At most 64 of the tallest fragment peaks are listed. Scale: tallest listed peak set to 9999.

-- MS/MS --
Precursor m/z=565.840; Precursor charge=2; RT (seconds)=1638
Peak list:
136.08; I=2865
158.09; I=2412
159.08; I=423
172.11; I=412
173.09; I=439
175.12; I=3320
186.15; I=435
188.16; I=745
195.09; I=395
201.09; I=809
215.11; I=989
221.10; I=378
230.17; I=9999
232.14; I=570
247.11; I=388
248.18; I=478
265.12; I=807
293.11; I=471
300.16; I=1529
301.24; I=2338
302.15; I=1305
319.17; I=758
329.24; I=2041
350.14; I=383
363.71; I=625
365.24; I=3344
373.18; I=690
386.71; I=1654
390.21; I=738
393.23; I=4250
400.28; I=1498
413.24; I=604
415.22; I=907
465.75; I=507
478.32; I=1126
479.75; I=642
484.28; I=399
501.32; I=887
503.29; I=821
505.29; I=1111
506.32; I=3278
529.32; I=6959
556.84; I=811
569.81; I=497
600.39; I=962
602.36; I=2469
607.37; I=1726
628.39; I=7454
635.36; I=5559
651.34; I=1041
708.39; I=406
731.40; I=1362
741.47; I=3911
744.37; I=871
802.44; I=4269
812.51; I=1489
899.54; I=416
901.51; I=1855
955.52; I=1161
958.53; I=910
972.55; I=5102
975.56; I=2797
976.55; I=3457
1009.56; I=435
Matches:
1) (+229.16)-VAEVLASGR (confident, 99%)
Mods: a TMT 6/10/11-plex tag on the N-terminus
Elemental formula: C46[13C]4H88N13[15N]O15
Monoisotopic mass: 1129.6658 Da
Cleavages seen: 8 of 8
Ion assignments: 158.09 y1-NH3 | 159.08 internal AS | 173.09 internal AE-CO | 175.12 y1 | 201.09 internal AE | 215.11 y2-NH3 | 230.17 tag ion | 232.14 y2 | 300.16 internal AEV | 301.24 a1 | 302.15 y3-NH3 | 319.17 y3 | 329.24 b1 | 373.18 y4-NH3 | 390.21 y4 | 400.28 b2 | 413.24 internal AEVL | 501.32 a3 | 503.29 y5 | 529.32 b3 | 556.84 parent-H2O++ | 600.39 a4 | 602.36 y6 | 628.39 b4 | 731.40 y7 | 741.47 b5 | 802.44 y8 | 812.51 b6 | 899.54 b7

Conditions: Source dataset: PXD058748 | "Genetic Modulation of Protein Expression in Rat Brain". The sample derives from Rattus norvegicus. Sample details: material: whole brain. The proteins were cleaved with trypsin. Spectra from Orbitrap Fusion, fragmentation method HCD.